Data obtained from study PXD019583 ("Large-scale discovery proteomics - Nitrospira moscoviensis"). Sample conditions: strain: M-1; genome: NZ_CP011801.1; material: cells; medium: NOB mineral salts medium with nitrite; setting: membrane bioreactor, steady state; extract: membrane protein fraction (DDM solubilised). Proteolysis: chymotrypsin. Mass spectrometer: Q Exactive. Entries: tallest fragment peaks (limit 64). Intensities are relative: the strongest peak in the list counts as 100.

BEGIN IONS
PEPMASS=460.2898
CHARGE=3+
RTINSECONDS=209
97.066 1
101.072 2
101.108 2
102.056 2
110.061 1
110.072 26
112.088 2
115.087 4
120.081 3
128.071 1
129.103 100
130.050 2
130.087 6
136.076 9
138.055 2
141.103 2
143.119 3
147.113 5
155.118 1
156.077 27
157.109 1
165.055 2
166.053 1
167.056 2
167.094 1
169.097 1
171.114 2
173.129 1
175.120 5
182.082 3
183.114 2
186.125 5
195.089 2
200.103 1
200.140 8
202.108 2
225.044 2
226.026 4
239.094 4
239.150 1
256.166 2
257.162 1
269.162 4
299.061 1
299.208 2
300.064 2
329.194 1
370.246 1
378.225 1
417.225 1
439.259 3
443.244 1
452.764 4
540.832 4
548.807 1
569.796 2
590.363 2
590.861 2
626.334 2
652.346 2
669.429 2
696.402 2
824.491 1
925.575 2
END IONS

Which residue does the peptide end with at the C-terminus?
Histidine [H].

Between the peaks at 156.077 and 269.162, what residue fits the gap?
The spacing comes out at 113.085. That corresponds to leucine or isoleucine (L/I), residue mass 113.084.

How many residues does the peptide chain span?
Its length is 13 residues.

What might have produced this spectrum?
AKVAGKKGEKIIH
Chance of being right: 0.99

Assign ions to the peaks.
{"156.077": "y1", "110.072": "imm(H)", "200.140": "b2", "269.162": "y2", "540.832": "y10²⁺", "101.108": "imm(K)", "590.861": "y11²⁺ iso1", "590.363": "y11²⁺", "102.056": "imm(E)", "696.402": "y6", "299.208": "b3", "141.103": "b3-H2O²⁺", "183.114": "b2-NH3", "824.491": "y7", "370.246": "b4", "257.162": "internal AGK"}

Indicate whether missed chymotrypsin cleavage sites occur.
Count: 0.

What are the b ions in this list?
b2, b3 and b4.